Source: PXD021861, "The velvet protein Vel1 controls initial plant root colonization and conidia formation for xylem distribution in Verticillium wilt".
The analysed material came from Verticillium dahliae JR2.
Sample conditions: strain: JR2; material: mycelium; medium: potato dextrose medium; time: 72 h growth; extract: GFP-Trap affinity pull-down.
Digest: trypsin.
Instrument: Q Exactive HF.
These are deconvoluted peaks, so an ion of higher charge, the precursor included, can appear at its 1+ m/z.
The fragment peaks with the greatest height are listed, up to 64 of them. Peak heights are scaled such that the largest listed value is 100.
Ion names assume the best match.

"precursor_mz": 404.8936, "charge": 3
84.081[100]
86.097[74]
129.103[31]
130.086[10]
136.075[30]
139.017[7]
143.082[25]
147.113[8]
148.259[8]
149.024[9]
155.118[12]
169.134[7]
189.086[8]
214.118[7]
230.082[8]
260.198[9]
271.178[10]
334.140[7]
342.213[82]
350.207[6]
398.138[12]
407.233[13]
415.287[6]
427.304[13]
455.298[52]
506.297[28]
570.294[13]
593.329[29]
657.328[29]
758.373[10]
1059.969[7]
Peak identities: {"immonium K-NH3": 84.081, "b4+": 342.213, "immonium L/I": 86.097, "b5+": 455.298, "y1-H2O+": 129.103, "immonium Y": 136.075, "y5-CH4SO+": 593.329, "y5+": 657.328, "y4-CH4SO+": 506.297, "internal-AA": 143.082, "y3+": 407.233, "y4+": 570.294, "a5+": 427.304, "internal-SYM[+15.9949]": 398.138, "y6+": 758.373, "b3+": 271.178, "y1-NH3+": 130.086, "y2+": 260.198, "y1+": 147.113, "internal-TS": 189.086, "internal-AAA": 214.118}
Proposed sequence: KAAAITSYM[+15.9949]IK
Conf.: 99%
Mods: oxidation on M9 | Formula: C54H93N13O16S | Monoisotopic mass: 1211.6584 Da | Mass error: +0.5 ppm | Explained intensity: 88% | Residues whose order the peaks leave open: K1-A3